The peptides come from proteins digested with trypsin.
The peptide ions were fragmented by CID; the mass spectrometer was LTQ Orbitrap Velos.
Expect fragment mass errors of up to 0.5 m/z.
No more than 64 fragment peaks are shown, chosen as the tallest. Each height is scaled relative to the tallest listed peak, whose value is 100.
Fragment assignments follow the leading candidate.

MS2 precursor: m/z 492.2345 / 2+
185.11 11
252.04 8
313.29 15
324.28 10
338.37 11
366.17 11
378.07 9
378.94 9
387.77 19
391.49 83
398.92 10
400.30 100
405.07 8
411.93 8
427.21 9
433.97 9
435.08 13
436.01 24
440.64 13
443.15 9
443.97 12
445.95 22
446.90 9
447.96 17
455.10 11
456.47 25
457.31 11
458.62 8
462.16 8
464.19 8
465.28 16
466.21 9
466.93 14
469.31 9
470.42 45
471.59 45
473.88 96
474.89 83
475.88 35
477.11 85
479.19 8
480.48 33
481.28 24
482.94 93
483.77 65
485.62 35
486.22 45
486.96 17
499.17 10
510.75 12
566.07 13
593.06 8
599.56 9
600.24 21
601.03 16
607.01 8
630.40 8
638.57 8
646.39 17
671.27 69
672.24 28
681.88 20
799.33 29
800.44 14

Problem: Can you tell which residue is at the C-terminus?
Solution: Arginine (R)

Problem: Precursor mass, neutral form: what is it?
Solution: The m/z less the proton mass (1.00728), all multiplied by 2, is 982.454 Da.

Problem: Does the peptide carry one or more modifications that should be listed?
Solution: Yes, modified as follows: oxidation on M6.

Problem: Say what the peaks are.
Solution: y2 +YR 338.37, y4 +DM[Oxidation] 600.24, y5 +A 671.27, y6 +Q 799.33, y6^2 400.30, b2 +LA 185.11, b3 +Q 313.29, b5 +AD 499.17, b6 +M[Oxidation] 646.39, b4-H2O 366.17, p-H2O^2 482.94, y5 isotope 672.24, y6 isotope 800.44

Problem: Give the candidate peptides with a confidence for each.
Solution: LAQADM[Oxidation]YR (0.99)

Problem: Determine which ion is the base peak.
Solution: The peak at m/z 400.30 is the ion y6^2, which here means the last 6 residues (QADMYR), charge 2+.

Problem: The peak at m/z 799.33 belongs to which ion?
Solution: The peak at m/z 799.33 is y6: the last 6 residues (QADMYR), charge 1+.

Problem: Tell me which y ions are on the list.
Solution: y2, y4, y5 and y6.

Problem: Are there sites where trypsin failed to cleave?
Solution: Missed sites: 0.